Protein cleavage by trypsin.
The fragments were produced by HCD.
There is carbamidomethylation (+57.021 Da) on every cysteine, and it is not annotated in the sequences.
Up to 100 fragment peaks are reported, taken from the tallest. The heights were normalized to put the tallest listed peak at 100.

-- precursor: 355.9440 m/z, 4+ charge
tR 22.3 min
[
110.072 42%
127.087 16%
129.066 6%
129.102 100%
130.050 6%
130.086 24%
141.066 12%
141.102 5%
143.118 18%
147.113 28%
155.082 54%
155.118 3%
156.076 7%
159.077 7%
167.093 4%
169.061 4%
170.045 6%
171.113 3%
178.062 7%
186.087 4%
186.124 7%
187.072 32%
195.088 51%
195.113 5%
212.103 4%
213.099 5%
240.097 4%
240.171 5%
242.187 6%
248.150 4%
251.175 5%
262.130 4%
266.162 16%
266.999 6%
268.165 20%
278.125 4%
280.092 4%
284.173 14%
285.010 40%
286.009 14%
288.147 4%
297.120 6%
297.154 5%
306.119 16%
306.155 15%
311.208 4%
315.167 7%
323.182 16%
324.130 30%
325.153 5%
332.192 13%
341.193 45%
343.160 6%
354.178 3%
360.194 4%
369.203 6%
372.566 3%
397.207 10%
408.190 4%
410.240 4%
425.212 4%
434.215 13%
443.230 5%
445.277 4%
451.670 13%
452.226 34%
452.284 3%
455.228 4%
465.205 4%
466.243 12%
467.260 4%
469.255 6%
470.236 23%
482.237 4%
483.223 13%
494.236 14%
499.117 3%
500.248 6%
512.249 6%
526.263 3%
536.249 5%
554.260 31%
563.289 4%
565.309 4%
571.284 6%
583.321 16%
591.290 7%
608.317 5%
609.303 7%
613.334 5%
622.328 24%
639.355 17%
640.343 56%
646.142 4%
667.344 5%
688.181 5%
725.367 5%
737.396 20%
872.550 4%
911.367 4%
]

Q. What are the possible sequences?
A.
1. IKGEQGAPGLQ[Deamidated]GHK	0.99

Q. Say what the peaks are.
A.
m/z 110.072: imm H
m/z 129.102: y1-H2O
m/z 130.086: y1-NH3
m/z 141.102: b3-H2O^2
m/z 147.113: y1
m/z 195.113: y5^3
m/z 242.187: b2
m/z 266.162: y2-H2O
m/z 268.165: internal-PGL
m/z 284.173: y2
m/z 297.154: internal-KGE-H2O
m/z 315.167: internal-KGE
m/z 323.182: y3-H2O
m/z 324.130: internal-Q[Deamidated]GH
m/z 341.193: y3
m/z 354.178: internal-QGAP
m/z 369.203: y7^2
m/z 397.207: internal-PGLQ[Deamidated]
m/z 410.240: b4-H2O
m/z 443.230: internal-KGEQ
m/z 452.226: y4-H2O
m/z 467.260: b10-H2O^2
m/z 470.236: y4
m/z 583.321: y5
m/z 591.290: internal-PGLQ[Deamidated]GH
m/z 613.334: b6
m/z 640.343: y6
m/z 667.344: b7-NH3
m/z 737.396: y7